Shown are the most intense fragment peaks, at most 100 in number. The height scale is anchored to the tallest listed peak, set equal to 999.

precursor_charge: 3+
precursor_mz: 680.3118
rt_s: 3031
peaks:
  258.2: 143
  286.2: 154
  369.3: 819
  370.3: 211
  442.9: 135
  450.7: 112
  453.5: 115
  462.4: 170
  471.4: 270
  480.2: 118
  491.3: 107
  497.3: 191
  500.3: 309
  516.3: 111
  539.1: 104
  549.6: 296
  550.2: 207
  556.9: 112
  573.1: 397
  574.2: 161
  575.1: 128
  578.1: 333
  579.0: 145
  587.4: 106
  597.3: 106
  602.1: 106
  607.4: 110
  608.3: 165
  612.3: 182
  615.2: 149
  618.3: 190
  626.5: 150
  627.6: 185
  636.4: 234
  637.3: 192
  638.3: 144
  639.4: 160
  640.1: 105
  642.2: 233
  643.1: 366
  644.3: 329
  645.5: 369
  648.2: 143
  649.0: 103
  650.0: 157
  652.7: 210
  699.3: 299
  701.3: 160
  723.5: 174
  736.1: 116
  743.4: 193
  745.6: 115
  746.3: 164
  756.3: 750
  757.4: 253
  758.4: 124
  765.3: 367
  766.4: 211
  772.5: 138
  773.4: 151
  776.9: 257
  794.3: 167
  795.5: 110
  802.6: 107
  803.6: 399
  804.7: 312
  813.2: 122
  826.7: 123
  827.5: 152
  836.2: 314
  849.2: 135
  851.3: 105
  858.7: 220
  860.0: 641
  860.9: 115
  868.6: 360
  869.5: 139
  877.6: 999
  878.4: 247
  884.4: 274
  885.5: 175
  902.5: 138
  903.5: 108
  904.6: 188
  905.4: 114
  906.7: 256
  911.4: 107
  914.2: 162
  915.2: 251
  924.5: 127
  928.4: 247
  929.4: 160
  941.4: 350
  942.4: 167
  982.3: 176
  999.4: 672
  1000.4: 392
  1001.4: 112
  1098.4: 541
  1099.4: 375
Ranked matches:
  (+57.02)-DLGM(+15.99)GAFYAVGQGSDQPPR 40%
  D(+57.02)LGM(+15.99)GAFYAVGQGSDQPPR 30%
Localization is not certain.
Precursor neutral mass: 2037.914 Da
Assignments (first sequence): y3 at 369.3 | y3 13C at 370.3 | y9^2+ at 471.4 | y4-17 at 480.2 | y4 at 497.3 | b9^2+ at 500.3 | b11^2+ at 578.1 | y5 at 612.3 | y6 at 699.3 | y7 at 756.3 | y7 13C at 757.4 | b7 at 765.3 | b7 13C at 766.4 | b16^2+ at 836.2 | y16^2+ at 849.2 | y17^2+ at 877.6 | y8 at 884.4 | y8 13C at 885.5 | b8 at 928.4 | b8 13C at 929.4 | y9 at 941.4 | y9 13C at 942.4 | b9 at 999.4 | b9 13C at 1000.4 | b10 at 1098.4 | b10 13C at 1099.4

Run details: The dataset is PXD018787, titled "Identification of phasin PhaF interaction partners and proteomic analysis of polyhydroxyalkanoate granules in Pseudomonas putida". The biological material was derived from Pseudomonas putida KT2440. Sample conditions: strain: KT2440; material: PHA granules; medium: M63 nitrogen-limited minimal medium with 15 mM sodium octanoate; time: 24 hours; extract: sucrose gradient granule isolation. The sample was digested using trypsin. Setup: LTQ Orbitrap Velos, CID. Fragment m/z values are accurate only to about 0.5.